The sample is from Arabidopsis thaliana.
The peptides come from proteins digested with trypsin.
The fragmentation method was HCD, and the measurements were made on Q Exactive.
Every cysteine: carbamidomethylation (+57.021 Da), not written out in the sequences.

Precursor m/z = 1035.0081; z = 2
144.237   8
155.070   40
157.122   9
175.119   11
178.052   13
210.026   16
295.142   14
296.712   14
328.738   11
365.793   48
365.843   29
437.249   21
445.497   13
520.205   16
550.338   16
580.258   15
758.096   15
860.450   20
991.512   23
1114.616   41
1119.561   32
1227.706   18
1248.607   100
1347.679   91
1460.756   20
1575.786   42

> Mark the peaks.
175.119,y1+
437.249,y3+
550.338,y4+
860.450,y6+
991.512,y7+
1119.561,y8+
1248.607,y9+
1347.679,y10+
1460.756,y11+
1575.786,y12+

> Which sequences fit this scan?
AASTYDLVEQMFYLYVR [secure, 99%]

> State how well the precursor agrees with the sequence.
Using the theoretical m/z of 1035.0061, one obtains an error of +2.0 ppm.